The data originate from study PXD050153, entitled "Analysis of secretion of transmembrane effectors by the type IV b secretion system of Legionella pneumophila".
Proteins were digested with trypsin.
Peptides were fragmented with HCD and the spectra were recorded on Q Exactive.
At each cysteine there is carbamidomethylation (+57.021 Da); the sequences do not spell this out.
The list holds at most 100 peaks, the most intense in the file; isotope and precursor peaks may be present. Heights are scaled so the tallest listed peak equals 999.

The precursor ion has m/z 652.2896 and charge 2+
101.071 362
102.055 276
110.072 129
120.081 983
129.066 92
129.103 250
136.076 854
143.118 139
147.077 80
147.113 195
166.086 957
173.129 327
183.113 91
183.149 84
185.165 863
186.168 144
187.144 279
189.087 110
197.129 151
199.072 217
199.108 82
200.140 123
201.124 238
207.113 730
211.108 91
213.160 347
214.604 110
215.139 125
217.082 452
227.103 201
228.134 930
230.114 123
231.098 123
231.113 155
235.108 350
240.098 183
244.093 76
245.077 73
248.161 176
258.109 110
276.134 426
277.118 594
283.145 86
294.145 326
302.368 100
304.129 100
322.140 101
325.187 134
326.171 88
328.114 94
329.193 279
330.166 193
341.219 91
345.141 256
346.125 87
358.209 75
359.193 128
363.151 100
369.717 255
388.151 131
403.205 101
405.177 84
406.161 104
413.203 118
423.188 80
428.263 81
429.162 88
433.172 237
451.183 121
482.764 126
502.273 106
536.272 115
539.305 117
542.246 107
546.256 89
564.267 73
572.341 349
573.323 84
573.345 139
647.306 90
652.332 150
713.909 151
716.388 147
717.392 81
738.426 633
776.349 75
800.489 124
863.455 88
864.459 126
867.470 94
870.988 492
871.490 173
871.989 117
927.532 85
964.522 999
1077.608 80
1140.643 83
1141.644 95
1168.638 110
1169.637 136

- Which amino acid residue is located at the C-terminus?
  F, phenylalanine.

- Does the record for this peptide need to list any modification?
  None.

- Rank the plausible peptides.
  {"AYSELTESEQF": "confident, 99%"}

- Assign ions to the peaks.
  101.071  imm(Q)
102.055  imm(E)
120.081  imm(F)
136.076  imm(Y)
166.086  y1
207.113  a2
235.108  b2
276.134  y2-18
277.118  y2-17
294.145  y2
304.129  b3-18
322.140  b3
328.114  internal-ESE-18
330.166  internal-SEL
345.141  internal-SEQ
346.125  internal-ESE
405.177  y3-18
406.161  y3-17
423.188  y3
433.172  b4-18
451.183  b4
536.272  a5
546.256  b5-18
564.267  b5
647.306  b6-18
776.349  b7-18

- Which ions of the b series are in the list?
  b2, b3, b4 and b5.

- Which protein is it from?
  Nitric oxide reductase (JBK99_06245, A0AAN5Q3D0), residues 145 to 155; number of other genes with the same peptide: 1.